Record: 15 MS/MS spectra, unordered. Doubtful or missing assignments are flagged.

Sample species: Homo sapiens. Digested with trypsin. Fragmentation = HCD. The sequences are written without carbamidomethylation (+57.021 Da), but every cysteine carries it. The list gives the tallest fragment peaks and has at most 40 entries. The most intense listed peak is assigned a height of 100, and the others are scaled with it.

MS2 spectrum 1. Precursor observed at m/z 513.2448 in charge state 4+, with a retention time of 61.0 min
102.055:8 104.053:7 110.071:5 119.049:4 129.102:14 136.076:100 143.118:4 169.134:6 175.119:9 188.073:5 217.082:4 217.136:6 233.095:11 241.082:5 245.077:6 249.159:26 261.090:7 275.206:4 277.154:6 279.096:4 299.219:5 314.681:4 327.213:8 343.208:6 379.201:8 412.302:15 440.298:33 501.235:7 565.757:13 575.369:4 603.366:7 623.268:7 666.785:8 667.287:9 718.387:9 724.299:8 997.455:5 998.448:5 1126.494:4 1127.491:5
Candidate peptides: {"RGLLYDSDEEDEERPAR": "99%"}
Formula: C84H132N26O34; Calculated mass: 2048.9399 Da; Share of listed intensity explained: 77%; Bond coverage: 11 of 16; Order taken from the database: R1-L3, E10-D11, E13-R14, P15-A16
Fragment ions:
Y immonium: 136.08
b4+: 440.30
internal LY-CO: 249.16
a4+: 412.30
y9++: 565.76
y1+: 175.12
b6+: 718.39
y11++ iso1: 667.29
y11++: 666.79
b3+: 327.21
E immonium: 102.06
y6++: 379.20
y12++: 724.30
y10++: 623.27
b5+: 603.37
y8++: 501.24
internal DE: 245.08
y3+: 343.21
internal LY: 277.15
a3+: 299.22
internal YD: 279.10
y5++: 314.68
internal DE-CO: 217.08
a5+: 575.37

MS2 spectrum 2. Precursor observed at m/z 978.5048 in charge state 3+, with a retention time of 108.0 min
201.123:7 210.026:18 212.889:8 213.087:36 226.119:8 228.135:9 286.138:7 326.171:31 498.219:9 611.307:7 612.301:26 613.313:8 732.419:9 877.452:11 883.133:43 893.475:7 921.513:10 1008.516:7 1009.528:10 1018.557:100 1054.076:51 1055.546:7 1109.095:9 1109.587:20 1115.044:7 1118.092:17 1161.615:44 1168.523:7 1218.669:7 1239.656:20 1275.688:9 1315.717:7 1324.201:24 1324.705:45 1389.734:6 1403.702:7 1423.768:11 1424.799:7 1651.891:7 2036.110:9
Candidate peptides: {"GDIPDLSQAPSSLLDALEQHLASLEGKK picked at isotope +1": "90%"}
Formula: C127H210N34O45; Calculated mass: 2931.5189 Da; Share of listed intensity explained: 78%; Bond coverage: 11 of 27; Order taken from the database: G1-I3, P10-L13, L14-D15, A16-L17, E18-L21, A22-K28
Fragment ions:
y19++: 1018.56
y20++: 1054.08
y25++ iso1: 1324.71
y22++: 1161.62
y25+++: 883.13
internal PD: 213.09
internal DIP: 326.17
internal PDLSQA: 612.30
y25++: 1324.20
y11+: 1239.66
y21-NH3++: 1109.59
y21++: 1118.09
y13+: 1423.77
y7+: 732.42
y19+: 2036.11
y21-H2O++: 1109.10
y24++: 1275.69
b5+: 498.22
internal LS: 201.12
y15+: 1651.89
b3+: 286.14
b6+: 611.31

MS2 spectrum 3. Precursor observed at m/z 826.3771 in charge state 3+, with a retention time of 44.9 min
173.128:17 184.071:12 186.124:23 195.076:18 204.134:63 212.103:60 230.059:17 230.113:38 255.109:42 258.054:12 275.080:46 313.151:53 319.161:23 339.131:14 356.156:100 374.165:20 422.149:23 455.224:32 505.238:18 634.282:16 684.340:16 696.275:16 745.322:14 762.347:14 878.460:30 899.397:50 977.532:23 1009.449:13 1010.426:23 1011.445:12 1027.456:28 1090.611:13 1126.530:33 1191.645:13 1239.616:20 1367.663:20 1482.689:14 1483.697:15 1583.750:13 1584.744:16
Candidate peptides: {"[Carbamyl]-TQTVCNFTDGALVQHQEWDGK": "99%"}
Formula: C105H157N31O37S; Calculated mass: 2476.1077 Da; Share of listed intensity explained: 76%; Bond coverage: 13 of 20; Order taken from the database: T1-T3, V4-F7, G10-A11, G20-K21
Fragment ions:
b3-H2O+: 356.16
y2+: 204.13
internal QT-H2O: 212.10
y7+: 899.40
internal CN: 275.08
b2-H2O+: 255.11
internal QT: 230.11
y9+: 1126.53
b4-H2O+: 455.22
y8+: 1027.46
y8-NH3+: 1010.43
y3+: 319.16
internal CNF: 422.15
y2-H2O+: 186.12
y10+: 1239.62
y12+: 1367.66
b3+: 374.17
y4+: 505.24
y5+: 634.28
y12++: 684.34
y14+ iso1: 1584.74
y13+ iso1: 1483.70
y6-NH3+: 745.32
y6+: 762.35
y13+: 1482.69
y8-H2O+: 1009.45
y14+: 1583.75

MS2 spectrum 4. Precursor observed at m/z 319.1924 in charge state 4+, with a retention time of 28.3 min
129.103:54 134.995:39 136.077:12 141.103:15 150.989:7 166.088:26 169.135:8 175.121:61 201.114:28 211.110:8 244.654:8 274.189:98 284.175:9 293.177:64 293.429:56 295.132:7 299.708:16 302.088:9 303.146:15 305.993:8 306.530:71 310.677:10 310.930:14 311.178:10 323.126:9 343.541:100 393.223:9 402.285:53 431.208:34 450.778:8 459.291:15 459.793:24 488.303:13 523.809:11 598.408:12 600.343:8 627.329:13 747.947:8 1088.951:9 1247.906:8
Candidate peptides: {"NLEYRPVKVR": "99%"}
Formula: C57H96N18O15; Calculated mass: 1272.7303 Da; Share of listed intensity explained: 37%; Bond coverage: 6 of 9; Order taken from the database: N1-L2, Y4-R5, P6-V7
Fragment ions:
y2+: 274.19
y7+++: 306.53
y1+: 175.12
y3+: 402.29
y5++: 299.71
y7++: 459.29
y5+: 598.41
Y immonium: 136.08
y8++: 523.81
b2-NH3+: 211.11
y7-NH3++: 450.78

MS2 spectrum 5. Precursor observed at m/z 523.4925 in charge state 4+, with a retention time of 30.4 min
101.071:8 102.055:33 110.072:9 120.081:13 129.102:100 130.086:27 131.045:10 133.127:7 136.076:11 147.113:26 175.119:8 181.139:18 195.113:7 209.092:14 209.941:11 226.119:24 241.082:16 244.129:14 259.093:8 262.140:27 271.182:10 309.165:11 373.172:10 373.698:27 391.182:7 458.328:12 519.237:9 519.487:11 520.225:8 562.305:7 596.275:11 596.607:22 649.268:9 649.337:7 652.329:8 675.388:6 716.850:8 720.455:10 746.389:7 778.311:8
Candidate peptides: {"[Carbamyl]-DKQDEEQRLKEEEEDK": "99%"}
Formula: C83H135N25O38; Calculated mass: 2089.9400 Da; Share of listed intensity explained: 54%; Bond coverage: 8 of 15; Order taken from the database: D1-E5, Q7-K10
Fragment ions:
y1-H2O+: 129.10
E immonium: 102.06
y1-NH3+: 130.09
y2+: 262.14
y1+: 147.11
y2-H2O+: 244.13
parent-NH3++++ iso1: 519.49
a1+: 131.05
y3-H2O+: 373.17
y5+: 649.27
parent-NH3++++: 519.24
y10++: 652.33
y4+: 520.23
Q immonium: 101.07
y11++: 716.85
y6+: 778.31
y3+: 391.18

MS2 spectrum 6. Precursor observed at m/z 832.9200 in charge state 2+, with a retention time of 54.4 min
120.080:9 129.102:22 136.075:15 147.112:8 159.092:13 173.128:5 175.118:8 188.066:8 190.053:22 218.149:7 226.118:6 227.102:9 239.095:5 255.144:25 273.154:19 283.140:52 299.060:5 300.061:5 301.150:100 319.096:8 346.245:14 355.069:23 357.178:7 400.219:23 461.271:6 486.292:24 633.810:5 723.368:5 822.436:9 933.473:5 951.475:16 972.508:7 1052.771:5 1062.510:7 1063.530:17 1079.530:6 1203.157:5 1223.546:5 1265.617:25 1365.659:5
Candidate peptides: {"[Carbamyl]-GSIVWQEVFDDKAK": "99%"}
Formula: C75H113N19O24; Calculated mass: 1663.8206 Da; Share of listed intensity explained: 64%; Bond coverage: 11 of 13; Order taken from the database: G1-S2, F9-D10
Fragment ions:
b3+: 301.15
b3-H2O+: 283.14
y10+: 1265.62
b4+: 400.22
y1-H2O+: 129.10
a3+: 273.15
y8+: 951.48
y3+: 346.25
W immonium: 159.09
F immonium: 120.08
y7+: 822.44
y1+: 147.11
b2+: 188.07
internal QEV: 357.18
y9-NH3+: 1062.51
y2+: 218.15
y9+: 1079.53
y4+: 461.27
y6+: 723.37
y8-H2O+: 933.47

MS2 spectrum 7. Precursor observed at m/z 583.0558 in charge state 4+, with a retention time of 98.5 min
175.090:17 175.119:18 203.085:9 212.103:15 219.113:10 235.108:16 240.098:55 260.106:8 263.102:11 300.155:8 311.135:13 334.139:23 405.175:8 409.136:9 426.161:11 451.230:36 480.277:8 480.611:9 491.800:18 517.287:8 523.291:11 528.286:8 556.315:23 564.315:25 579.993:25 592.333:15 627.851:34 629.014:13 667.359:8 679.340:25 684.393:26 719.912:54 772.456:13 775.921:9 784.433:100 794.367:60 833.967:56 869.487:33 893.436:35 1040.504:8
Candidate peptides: {"EQADFAVEALAKATYERLFR picked at isotope +1": "90%"}
Formula: C105H162N28O32; Calculated mass: 2327.1910 Da; Share of listed intensity explained: 68%; Bond coverage: 11 of 19; Order taken from the database: E1-A3, A13-F19
Fragment ions:
y13++: 784.43
y14++: 833.97
b2-H2O+: 240.10
y12++: 719.91
y10++: 627.85
y15++: 869.49
y11++: 684.39
y15+++: 579.99
y14+++: 556.32
internal ADF: 334.14
y1+: 175.12
internal DF-CO: 235.11
y9++: 592.33
y16+++: 629.01
b3-H2O+: 311.14
internal DF: 263.10
b4-H2O+: 426.16
y13+++: 523.29
internal FA: 219.11
y13-NH3++: 775.92
y12+++ iso1: 480.61
y12+++: 480.28
internal ADFA: 405.18
internal AVE: 300.16
y17+++: 667.36
y8++: 528.29

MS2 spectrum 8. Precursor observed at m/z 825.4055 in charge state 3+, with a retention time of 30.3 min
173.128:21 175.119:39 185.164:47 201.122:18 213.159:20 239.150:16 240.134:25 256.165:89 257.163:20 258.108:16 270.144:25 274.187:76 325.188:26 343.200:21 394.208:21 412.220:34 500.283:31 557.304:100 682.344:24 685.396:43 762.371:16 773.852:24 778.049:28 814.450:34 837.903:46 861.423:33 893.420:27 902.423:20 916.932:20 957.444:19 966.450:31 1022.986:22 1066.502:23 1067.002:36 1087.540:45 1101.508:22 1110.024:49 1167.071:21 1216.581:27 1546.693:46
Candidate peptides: {"[Carbamyl]-VLSSIEQKSNEEGSEEKGPEVR": "99%"}
Formula: C101H168N30O42; Calculated mass: 2473.1932 Da; Share of listed intensity explained: 78%; Bond coverage: 15 of 21; Order taken from the database: E6-Q7, S9-E11, G13-E15, P19-E20
Fragment ions:
y5+: 557.30
b2+: 256.17
y2+: 274.19
y20++: 1110.02
y15++: 837.90
y14+: 1546.69
y10+: 1087.54
y6+: 685.40
y1+: 175.12
y19++ iso1: 1067.00
b4-H2O+: 412.22
y7+: 814.45
y4+: 500.28
y17++: 966.45
y21+++: 778.05
y11+: 1216.58
y16-NH3++: 893.42
b3-H2O+: 325.19
y14++: 773.85
y19++: 1066.50
y18++: 1022.99
y20-NH3++: 1101.51
internal LS-CO: 173.13
b3+: 343.20
y2-NH3+: 257.16
y17-H2O++: 957.44
internal LS: 201.12
internal EQ: 258.11

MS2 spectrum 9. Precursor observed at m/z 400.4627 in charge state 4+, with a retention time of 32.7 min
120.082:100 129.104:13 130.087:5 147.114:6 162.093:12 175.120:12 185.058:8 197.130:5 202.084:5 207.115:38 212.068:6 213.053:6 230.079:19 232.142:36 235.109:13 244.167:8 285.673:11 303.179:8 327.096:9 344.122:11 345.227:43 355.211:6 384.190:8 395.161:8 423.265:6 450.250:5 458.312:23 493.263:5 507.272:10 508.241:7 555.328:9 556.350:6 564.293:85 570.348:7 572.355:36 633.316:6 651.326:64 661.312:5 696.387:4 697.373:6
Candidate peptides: {"[Acetyl]-GRSKSSRFSGGFGAR": "90%"}
Formula: C67H107N25O21; Calculated mass: 1597.8073 Da; Share of listed intensity explained: 51%; Bond coverage: 6 of 14; Order taken from the database: G1-F8, G13-A14
Fragment ions:
F immonium: 120.08
y6+: 564.29
y7+: 651.33
internal FS-CO: 207.12
internal FS: 235.11
y1+: 175.12
y5+: 507.27
y3+: 303.18
y7-H2O+: 633.32
internal SGG: 202.08
y4+: 450.25

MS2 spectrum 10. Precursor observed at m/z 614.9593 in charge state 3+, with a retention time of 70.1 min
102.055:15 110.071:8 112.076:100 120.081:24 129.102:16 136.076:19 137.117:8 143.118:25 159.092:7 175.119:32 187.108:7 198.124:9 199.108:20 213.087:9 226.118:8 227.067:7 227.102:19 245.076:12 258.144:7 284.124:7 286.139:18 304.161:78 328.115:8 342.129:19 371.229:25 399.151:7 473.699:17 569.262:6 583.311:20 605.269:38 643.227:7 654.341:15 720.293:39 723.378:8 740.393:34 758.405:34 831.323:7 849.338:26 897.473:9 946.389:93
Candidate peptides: {"[Acetyl]-IKDPDASKPEDWDER": "90%"}
Formula: C79H119N21O30; Calculated mass: 1841.8432 Da; Share of listed intensity explained: 57%; Bond coverage: 6 of 14; Order taken from the database: I1-K8, W12-D13
Fragment ions:
y7+: 946.39
y2+: 304.16
y5+: 720.29
y4+: 605.27
y1+: 175.12
y6+: 849.34
a3+: 371.23
internal PE-CO: 199.11
internal PED: 342.13
internal PE: 227.10
y7++: 473.70
E immonium: 102.06
internal ED: 245.08
b8+: 897.47
internal DP: 213.09
internal DPD: 328.12
y6-H2O+: 831.32
internal ED-H2O: 227.07
internal DPDA: 399.15
W immonium: 159.09
internal PDA: 284.12

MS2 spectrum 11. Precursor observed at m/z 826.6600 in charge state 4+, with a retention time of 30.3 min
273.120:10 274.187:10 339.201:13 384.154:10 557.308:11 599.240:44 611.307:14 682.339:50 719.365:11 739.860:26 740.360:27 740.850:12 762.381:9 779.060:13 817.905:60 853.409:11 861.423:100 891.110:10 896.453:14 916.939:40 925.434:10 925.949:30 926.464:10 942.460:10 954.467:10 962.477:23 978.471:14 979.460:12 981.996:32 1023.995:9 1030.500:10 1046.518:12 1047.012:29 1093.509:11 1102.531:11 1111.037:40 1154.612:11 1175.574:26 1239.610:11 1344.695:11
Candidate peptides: {"QSGQTDPLQKEELQSGVDAANSAAQQYQRR": "90%"}
Formula: C135H219N45O52; Calculated mass: 3302.5876 Da; Share of listed intensity explained: 66%; Bond coverage: 11 of 29; Order taken from the database: Q1-G3, Q4-D6, P7-K10, G16-V17, N21-R30
Fragment ions:
y16++: 861.42
y15++: 817.91
y12++: 682.34
b6-H2O+: 599.24
y17-NH3++: 916.94
y20++: 1111.04
y18++: 982.00
y19++ iso1: 1047.01
y13++ iso1: 740.36
y13++: 739.86
y10++: 611.31
y24+++: 896.45
internal PLQ: 339.20
y19++: 1046.52
y20-NH3++: 1102.53
b3+: 273.12
b4-NH3+: 384.15
y17++: 925.43

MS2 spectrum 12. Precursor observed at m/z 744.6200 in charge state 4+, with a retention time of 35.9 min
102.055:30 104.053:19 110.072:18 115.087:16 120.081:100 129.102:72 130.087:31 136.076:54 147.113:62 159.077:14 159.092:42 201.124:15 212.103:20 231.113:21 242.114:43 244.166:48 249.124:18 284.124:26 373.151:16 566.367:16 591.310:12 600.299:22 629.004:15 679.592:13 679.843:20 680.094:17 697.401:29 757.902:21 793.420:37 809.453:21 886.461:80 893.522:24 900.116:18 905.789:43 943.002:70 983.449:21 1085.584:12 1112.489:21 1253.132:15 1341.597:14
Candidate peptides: {"ASTPNGYDN[Deamidated]GIIWATWKTRWYSMKK": "80%", "ASTPN[Deamidated]GYDNGIIWATWKTRWYSMKK": "10%"}
Fragment ions (first sequence):
y13++: 886.46
y1-H2O+: 129.10
y14++: 943.00
y1+: 147.11
Y immonium: 136.08
b3-H2O+: 242.11
W immonium: 159.09
y12++: 793.42
y1-NH3+: 130.09
y11++: 757.90
internal PN: 212.10
y22++++: 679.84
M immonium: 104.05
y22++++ iso1: 680.09
y20++: 1253.13
y14+++: 629.00
b2+: 159.08
y13+++: 591.31

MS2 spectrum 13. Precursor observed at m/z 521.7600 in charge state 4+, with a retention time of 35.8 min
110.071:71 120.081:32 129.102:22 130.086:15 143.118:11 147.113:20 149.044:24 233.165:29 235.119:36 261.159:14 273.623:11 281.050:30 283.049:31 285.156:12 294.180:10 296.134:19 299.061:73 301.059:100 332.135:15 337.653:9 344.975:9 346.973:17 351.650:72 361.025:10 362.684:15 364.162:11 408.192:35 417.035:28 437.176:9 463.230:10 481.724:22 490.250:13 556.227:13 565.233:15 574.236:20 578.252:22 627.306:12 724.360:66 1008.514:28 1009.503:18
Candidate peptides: {"HPDSHQLFIGN[Deamidated]LPHEVDK": "75%", "HPDSHQLFIGNLPHEVDK picked at isotope +1": "20%"}
Fragment ions (first sequence):
b6++: 351.65
H immonium: 110.07
y6+: 724.36
b2+: 235.12
b7++: 408.19
F immonium: 120.08
internal LF-CO: 233.17
b8++: 481.72
internal PHEVD: 578.25
y1-H2O+: 129.10
y1+: 147.11
b5+: 574.24
internal PDSHQ: 565.23
y1-NH3+: 130.09
y6++: 362.68
b3-H2O+: 332.14
internal LF: 261.16
y4+: 490.25
b5-H2O+: 556.23
y5+: 627.31
internal PHE: 364.16
y16++++: 463.23
b4+: 437.18

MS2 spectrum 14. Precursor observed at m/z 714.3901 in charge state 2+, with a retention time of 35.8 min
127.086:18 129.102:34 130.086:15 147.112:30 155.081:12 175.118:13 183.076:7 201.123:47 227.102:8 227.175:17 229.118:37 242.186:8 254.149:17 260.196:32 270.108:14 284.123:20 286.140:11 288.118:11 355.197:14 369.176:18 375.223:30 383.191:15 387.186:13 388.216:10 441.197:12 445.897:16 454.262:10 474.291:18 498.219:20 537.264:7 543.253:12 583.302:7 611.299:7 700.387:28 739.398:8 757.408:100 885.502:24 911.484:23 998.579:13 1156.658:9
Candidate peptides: {"[Carbamyl]-VEGTLKGPEVDLK": "99%"}
Formula: C62H106N16O22; Calculated mass: 1426.7668 Da; Share of listed intensity explained: 71%; Bond coverage: 9 of 12; Order taken from the database: V1-E2, G3-T4, P8-E9
Fragment ions:
y7+: 757.41
internal EV-CO: 201.12
internal EV: 229.12
y1-H2O+: 129.10
y2+: 260.20
y3+: 375.22
y1+: 147.11
y6+: 700.39
y8+: 885.50
internal GPE: 284.12
internal GP-CO: 127.09
y4+: 474.29
y1-NH3+: 130.09
internal GPEV: 383.19
internal EGT-H2O: 270.11
y9+: 998.58
internal PEVD: 441.20
internal GP: 155.08
internal EGT: 288.12
y11+: 1156.66
y2-H2O+: 242.19
internal PE: 227.10
y7-H2O+: 739.40

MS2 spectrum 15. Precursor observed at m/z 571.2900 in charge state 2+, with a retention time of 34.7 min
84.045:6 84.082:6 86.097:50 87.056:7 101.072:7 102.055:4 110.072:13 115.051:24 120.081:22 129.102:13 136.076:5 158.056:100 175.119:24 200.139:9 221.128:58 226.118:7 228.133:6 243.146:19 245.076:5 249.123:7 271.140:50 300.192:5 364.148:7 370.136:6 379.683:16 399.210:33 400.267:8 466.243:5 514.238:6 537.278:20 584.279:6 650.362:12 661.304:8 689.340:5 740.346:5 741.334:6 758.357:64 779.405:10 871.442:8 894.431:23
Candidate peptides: {"[Acetyl]-DILPFDHSR": "90%"}
Formula: C51H76N14O16; Calculated mass: 1140.5564 Da; Share of listed intensity explained: 37%; Bond coverage: 6 of 8; Order taken from the database: D1-I2, H7-S8
Fragment ions:
y6+: 758.36
L/I immonium: 86.10
y3+: 399.21
y1+: 175.12
F immonium: 120.08
y6++: 379.68
H immonium: 110.07
y5+: 661.30
y7+: 871.44
y4+: 514.24
y6-NH3+: 741.33
y6-H2O+: 740.35